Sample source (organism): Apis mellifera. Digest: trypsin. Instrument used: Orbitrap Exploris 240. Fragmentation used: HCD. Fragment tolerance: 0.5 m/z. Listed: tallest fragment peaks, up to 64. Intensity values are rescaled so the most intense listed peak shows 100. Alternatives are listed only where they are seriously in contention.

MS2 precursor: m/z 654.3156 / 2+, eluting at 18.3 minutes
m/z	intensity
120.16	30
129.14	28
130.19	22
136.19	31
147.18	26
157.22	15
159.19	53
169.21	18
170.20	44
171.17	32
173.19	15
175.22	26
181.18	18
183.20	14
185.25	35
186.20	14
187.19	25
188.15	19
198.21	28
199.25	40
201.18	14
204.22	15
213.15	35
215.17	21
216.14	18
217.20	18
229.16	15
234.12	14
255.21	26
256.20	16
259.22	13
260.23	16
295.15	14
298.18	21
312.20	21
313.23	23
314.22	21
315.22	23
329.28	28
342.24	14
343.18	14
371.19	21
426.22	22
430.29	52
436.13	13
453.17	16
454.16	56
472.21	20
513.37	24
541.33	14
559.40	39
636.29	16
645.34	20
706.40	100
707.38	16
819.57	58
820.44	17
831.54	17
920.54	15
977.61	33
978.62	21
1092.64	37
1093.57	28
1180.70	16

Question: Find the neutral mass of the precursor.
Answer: Mass (neutral) 1306.617 Da, computed as (m/z − 1.00728) × 2.

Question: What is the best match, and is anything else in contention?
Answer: {"QSDGTIFETGPR": "99%"}

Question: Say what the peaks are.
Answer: 120.16 immonium F; 157.22 y1-H2O; 175.22 y1; 198.21 b2-H2O; 199.25 b2-NH3; 255.21 y2-NH3; 313.23 b3-H2O; 329.28 y3; 371.19 b4-NH3; 430.29 y4; 472.21 b5-NH3; 541.33 y5-H2O; 559.40 y5; 645.34 p-H2O(2+); 706.40 y6; 707.38 y6 M+1; 819.57 y7; 820.44 y7 M+1; 920.54 y8; 977.61 y9; 978.62 y9 M+1; 1092.64 y10; 1093.57 y10 M+1

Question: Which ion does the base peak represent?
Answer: The ion observed at m/z 706.40 is y6. It represents the last 6 residues (FETGPR), charge 1+.